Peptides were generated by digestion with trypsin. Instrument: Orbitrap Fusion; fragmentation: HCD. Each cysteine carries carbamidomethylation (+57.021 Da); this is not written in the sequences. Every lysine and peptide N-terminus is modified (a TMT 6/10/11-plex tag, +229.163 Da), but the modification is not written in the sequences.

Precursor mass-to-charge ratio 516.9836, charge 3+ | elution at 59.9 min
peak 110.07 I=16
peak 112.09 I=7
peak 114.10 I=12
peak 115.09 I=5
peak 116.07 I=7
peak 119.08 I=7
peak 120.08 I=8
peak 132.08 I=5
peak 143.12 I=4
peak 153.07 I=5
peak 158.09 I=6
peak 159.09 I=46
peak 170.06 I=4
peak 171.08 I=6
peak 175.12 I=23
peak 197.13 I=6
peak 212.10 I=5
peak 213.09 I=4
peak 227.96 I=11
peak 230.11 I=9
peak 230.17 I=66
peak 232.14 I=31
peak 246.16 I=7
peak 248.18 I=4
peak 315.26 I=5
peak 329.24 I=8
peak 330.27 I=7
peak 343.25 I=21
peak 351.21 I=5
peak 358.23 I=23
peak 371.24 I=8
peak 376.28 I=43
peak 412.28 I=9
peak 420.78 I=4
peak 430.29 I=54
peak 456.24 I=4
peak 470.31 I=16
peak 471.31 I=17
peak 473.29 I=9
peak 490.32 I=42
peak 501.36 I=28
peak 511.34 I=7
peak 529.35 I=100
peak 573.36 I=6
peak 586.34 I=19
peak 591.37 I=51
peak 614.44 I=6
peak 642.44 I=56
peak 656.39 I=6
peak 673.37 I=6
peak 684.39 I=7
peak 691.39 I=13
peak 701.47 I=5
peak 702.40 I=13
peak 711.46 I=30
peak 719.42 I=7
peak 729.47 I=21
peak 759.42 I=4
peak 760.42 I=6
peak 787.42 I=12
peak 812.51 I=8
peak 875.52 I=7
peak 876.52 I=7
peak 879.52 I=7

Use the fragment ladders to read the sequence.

The 3+ precursor ion, m/z 516.9836, has neutral mass 1547.929 Da.

y ladder as read from the C-terminus, with water plus a proton (19.018) as the base:
y1 376.28: +357.26 = K(+229.16)
y2 490.32: +114.04 = N
y3 591.37: +101.05 = T
y4 719.42: +128.05 = Q
MH+ minus the last y ion: 829.52 = an unread stretch

Stepping through the b ions from the N-terminus, beginning from a proton (1.007):
b1 343.25: +342.24 = L/I with the terminal +229.16
b2 430.29: +87.04 = S
b3 529.35: +99.06 = V
b4 642.44: +113.09 = L/I
b5 729.47: +87.03 = S

b 729.47 plus y 719.42 differs from the neutral mass plus two protons by 101.05 = T

The matched peptide is LSVLSTQTNK, calculated mass 1547.929 Da. Note that the steps do not separate L from I.

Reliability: almost certain
Matched peaks: 529.35 -> b3, 230.17 -> whole tag, 642.44 -> b4, 430.29 -> b2, 591.37 -> y3, 376.28 -> y1, 490.32 -> y2, 711.46 -> b5-H2O, 501.36 -> a3, 729.47 -> b5, 343.25 -> b1, 702.40 -> y4-NH3, 230.11 -> int(TQ), 473.29 -> y2-NH3, 412.28 -> b2-H2O, 812.51 -> b6-H2O, 511.34 -> b3-H2O, 719.42 -> y4, 573.36 -> y3-H2O, 614.44 -> a4, 315.26 -> a1, 351.21 -> y4-H2O 2+, 701.47 -> a5, 212.10 -> int(TQ-H2O)